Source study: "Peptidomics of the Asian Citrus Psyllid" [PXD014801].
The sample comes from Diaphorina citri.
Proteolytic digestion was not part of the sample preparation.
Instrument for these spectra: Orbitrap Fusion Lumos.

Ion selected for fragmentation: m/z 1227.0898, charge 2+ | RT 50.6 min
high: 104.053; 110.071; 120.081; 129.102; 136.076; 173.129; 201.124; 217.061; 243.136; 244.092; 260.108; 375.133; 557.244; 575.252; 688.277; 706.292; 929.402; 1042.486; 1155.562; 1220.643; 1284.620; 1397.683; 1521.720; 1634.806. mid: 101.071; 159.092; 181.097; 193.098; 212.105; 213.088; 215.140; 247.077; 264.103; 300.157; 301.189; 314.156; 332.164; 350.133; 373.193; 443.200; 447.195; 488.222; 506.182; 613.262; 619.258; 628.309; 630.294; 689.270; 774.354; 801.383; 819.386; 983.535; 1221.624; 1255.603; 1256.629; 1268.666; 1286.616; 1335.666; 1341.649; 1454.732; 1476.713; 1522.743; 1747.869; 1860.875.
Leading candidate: SLMDQMILGEDLRNEDLLEGY-(amid)
P(correct): 99%
Lower-ranked matches: nothing close
Modified residues: amidation on the C-terminus | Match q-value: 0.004 | From protein: Uncharacterized protein LOC103508462 isoform X1 (LOC103508462, A0A3Q0IWU5) | Protein positions: 222-242 | Organism: Diaphorina citri | Order not fixed by the main ion series: S1-L2, G9-E10, L12-D16, L17-G20
Fragment matches:
101.071 imm Q
104.053 imm M
136.076 imm Y
173.129 a2
181.097 y1
201.124 b2
300.157 internal-LGE
314.156 b3-18
332.164 b3
373.193 internal-QMI
375.133 internal-MDQ
447.195 b4
488.222 internal-LMDQ
557.244 b5-18
575.252 b5
688.277 b6-18
689.270 b6-17
706.292 b6
819.386 b7
1220.643 y10
1335.666 y11
1521.720 y13
1634.806 y14
1747.869 y15
1860.875 b16